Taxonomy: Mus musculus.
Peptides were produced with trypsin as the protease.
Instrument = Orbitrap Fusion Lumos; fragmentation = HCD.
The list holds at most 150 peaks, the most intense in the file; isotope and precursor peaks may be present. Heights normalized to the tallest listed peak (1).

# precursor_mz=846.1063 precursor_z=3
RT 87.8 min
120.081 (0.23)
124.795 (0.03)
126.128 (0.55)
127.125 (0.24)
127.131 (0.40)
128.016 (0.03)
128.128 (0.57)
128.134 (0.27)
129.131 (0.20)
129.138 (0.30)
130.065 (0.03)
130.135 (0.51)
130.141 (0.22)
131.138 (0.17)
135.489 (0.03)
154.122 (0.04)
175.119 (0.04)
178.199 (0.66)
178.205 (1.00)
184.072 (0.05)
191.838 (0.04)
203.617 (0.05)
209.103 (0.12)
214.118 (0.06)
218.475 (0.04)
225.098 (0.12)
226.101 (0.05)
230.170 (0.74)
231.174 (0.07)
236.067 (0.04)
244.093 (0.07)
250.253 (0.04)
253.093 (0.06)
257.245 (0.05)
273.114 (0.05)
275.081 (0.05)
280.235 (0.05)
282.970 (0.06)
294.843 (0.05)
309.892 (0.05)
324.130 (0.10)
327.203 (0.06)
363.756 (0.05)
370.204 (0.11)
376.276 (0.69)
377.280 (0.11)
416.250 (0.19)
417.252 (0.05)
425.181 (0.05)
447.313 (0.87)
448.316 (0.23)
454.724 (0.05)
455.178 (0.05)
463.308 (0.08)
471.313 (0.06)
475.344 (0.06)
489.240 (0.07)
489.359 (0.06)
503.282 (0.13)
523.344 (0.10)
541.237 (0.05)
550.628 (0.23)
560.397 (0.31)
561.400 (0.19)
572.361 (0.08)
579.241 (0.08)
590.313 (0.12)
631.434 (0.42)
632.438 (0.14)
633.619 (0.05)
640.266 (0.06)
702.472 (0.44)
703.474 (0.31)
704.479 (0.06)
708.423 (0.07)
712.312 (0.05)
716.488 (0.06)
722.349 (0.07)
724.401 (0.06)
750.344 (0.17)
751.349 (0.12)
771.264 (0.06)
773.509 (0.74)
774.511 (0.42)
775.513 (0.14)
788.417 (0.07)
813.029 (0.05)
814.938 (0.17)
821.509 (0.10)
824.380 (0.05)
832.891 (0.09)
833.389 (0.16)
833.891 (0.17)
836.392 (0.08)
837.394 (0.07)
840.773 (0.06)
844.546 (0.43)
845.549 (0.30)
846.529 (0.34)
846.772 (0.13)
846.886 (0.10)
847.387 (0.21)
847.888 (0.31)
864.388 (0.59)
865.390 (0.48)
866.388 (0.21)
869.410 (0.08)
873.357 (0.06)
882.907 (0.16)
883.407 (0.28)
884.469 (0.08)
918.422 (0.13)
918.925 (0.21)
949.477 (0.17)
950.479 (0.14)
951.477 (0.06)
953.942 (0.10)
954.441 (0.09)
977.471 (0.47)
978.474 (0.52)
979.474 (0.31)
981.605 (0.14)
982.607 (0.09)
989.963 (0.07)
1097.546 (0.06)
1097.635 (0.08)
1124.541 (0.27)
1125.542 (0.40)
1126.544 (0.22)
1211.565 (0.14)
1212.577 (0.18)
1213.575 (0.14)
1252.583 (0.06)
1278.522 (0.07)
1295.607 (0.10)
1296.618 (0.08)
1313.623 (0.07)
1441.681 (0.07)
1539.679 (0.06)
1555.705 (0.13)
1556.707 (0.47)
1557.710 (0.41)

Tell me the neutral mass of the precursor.
2535.297 Da [(m/z − 1.00728) × 3].

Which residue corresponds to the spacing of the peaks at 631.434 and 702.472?
Observed 71.038, residue mass 71.037, matched to alanine (A).

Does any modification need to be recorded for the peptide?
Yes. Present: a TMT 6/10/11-plex tag on the N-terminus, carbamidomethylation on C4 and a TMT 6/10/11-plex tag on K19.

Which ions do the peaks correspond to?
376.276 -> y(1) +K[TMT6plex]; 447.313 -> y(2) +A; 560.397 -> y(3) +I; 631.434 -> y(4) +A; 702.472 -> y(5) +A; 773.509 -> y(6) +A; 981.605 -> y(8) +HA; 416.250 -> b(1) +[TMT6plex]-W; 503.282 -> b(2) +S; 590.313 -> b(3) +S; 750.344 -> b(4) +C[Carbamidomethyl]; 864.388 -> b(5) +N; 977.471 -> b(6) +I; 1124.541 -> b(7) +F; 1211.565 -> b(8) +S; 1555.705 -> b(11) +TQD; 722.349 -> a(4); 836.392 -> a(5); 949.477 -> a(6); 214.118 -> AAA internal; 324.130 -> DHA internal; 327.203 -> AAAI internal; 120.081 -> imm. F; 230.170 -> cleaved tag; 126.128 -> reporter; 127.125 -> reporter; 127.131 -> reporter; 128.128 -> reporter; 128.134 -> reporter; 129.131 -> reporter; 129.138 -> reporter; 130.135 -> reporter; 130.141 -> reporter; 131.138 -> reporter; 231.174 -> cleaved tag 13C; 377.280 -> y(1) 13C; 417.252 -> b(1) 13C; 448.316 -> y(2) 13C; 561.400 -> y(3) 13C; 632.438 -> y(4) 13C; 703.474 -> y(5) 13C; 704.479 -> y(5) 13C2; 751.349 -> b(4) 13C; 774.511 -> y(6) 13C; 775.513 -> y(6) 13C2; 837.394 -> a(5) 13C; 865.390 -> b(5) 13C; 866.388 -> b(5) 13C2; 950.479 -> a(6) 13C; 951.477 -> a(6) 13C2; 978.474 -> b(6) 13C; 979.474 -> b(6) 13C2; 982.607 -> y(8) 13C; 1212.577 -> b(8) 13C; 1213.575 -> b(8) 13C2

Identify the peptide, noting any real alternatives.
[TMT6plex]-WSSC[Carbamidomethyl]NIFSTQDHAAAAIAK[TMT6plex]
Est. probability: 99%
Competing matches: none in contention

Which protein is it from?
Adenosylhomocysteinase (Ahcy, P50247), residues 76 to 94 (other genes whose proteins hold it: 2).

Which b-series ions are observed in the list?
b1, b2, b3, b4, b5, b6, b7, b8 and b11.

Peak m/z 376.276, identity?
m/z 376.276: y(1), the last residue (K), charge 1+.

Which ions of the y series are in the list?
y1, y2, y3, y4, y5, y6 and y8.